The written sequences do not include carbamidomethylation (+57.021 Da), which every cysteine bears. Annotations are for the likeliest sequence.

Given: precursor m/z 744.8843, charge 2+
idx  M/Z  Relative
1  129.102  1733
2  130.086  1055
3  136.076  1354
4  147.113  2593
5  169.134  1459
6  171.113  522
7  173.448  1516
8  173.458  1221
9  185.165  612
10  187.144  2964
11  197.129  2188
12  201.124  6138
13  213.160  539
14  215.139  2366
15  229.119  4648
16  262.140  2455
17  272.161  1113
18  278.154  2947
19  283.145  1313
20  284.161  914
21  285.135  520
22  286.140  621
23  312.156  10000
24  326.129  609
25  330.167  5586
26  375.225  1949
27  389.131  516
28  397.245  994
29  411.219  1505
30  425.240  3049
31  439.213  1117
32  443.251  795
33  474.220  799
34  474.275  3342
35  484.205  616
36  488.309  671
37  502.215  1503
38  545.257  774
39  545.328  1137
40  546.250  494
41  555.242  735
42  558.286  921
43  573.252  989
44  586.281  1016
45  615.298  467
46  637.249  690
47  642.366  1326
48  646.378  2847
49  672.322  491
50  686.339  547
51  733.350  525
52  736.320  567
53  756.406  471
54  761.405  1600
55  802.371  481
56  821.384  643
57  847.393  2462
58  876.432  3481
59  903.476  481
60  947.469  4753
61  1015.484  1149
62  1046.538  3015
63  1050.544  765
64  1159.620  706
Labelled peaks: y1 (147.11) | y2 (278.15) | y4 (474.28) | y6 (642.37) | y7 (756.41) | y8 (903.48) | y9 (1050.54) | b2 (171.11) | b4 (439.21) | b5 (586.28) | b6 (733.35) | b7 (847.39) | b9 (1015.48) | y1-H2O (129.10) | y1-NH3 (130.09) | a4 (411.22) | a5 (558.29)
Proposed sequence: IGMHFFNPAPVMK
Confidence in the match: probable, 90%
Molecular formula: C70H105N17O15S2 | Theoretical neutral mass: 1487.7417 Da | Error: +8.3 ppm | Cleavages seen: 8 of 12 | From protein: 3-hydroxyacyl-CoA dehydrogenase, NAD binding domain protein (hbd, D5RAC0) | Protein's organism: Fusobacterium nucleatum | Peptide ends: one end was not made by the enzyme | Residues the ladder does not order: I1-G2, M3-H4, P8-A9, P10-V11

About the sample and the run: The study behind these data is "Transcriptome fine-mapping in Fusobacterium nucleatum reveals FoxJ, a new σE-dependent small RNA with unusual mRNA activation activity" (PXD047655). Sampled organism(s): Fusobacterium nucleatum subsp. nucleatum ATCC 23726. Digestion enzyme: trypsin. Tandem mass spectra were obtained on Orbitrap Fusion by means of HCD fragmentation.